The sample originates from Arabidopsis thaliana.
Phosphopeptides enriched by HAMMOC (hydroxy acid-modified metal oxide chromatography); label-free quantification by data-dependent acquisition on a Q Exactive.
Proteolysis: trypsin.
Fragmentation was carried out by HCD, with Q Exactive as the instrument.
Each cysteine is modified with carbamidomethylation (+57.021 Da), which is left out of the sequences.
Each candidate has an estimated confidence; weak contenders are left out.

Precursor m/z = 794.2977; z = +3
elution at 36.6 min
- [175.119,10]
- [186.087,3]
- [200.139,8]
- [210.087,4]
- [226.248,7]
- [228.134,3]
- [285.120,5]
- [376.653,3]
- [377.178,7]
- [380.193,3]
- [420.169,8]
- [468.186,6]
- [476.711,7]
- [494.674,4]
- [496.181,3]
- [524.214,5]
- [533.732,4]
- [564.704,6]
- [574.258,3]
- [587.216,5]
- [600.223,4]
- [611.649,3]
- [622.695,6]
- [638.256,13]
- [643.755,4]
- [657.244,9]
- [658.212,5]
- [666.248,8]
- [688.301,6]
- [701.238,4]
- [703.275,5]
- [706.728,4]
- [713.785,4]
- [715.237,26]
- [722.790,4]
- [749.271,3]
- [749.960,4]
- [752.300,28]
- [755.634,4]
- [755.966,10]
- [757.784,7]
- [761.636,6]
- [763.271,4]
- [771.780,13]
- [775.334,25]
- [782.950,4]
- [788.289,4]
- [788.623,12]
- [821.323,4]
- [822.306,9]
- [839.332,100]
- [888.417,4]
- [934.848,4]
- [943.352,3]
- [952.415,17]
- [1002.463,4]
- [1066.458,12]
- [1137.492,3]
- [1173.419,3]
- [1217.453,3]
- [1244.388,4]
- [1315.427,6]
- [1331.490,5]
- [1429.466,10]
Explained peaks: y1+ +R = 175.119 | y3+ +SD = 377.178 | y4+ +M(+15.99) = 524.214 | y5+ +N = 638.256 | y6+ +N = 752.300 | y6++ = 376.653 | y7+ +S = 839.332 | y7++ = 420.169 | y8+ +I = 952.415 | y8++ = 476.711 | y9+ +N = 1066.458 | y9++ = 533.732 | y10+ +A = 1137.492 | y16++ = 943.352 | b5+ = 496.181 | b11+ = 1244.388 | b11++ = 622.695 | b12+ +A = 1315.427 | b12++ = 658.212 | b13+ +N = 1429.466 | b13++ = 715.237 | b14++ +I = 771.780 | y5-CH4SO+ = 574.258 | y6-CH4SO+ = 688.301 | y7-CH4SO+ = 775.334 | y7-H2O+ = 821.323 | y7-NH3+ = 822.306 | y8-CH4SO+ = 888.417 | y9-CH4SO+ = 1002.463 | y16-NH3++ = 934.848 | b4-H3PO4+ = 285.120 | b12-H3PO4+ = 1217.453 | b13-H3PO4+ = 1331.490 | b13-H3PO4++ = 666.248 | b13-NH3++ = 706.728 | b14-H3PO4++ = 722.790 | b14-NH3++ = 763.271 | a5+ = 468.186 | prec-H3PO4+++ = 761.636 | prec-H2O+++ = 788.289 | prec-NH3+++ = 788.623 | internal AN = 186.087 | internal NI-CO = 200.139 | internal NI = 228.134
Peptide call: AS(+79.97)SGIEAHS(+79.97)DEANISNNM(+15.99)SDR
ID confidence: low, 50%
Close rivals: ASS(+79.97)GIEAHS(+79.97)DEANISNNM(+15.99)SDR (low, 45%)
Measured neutral mass: 2379.871 Da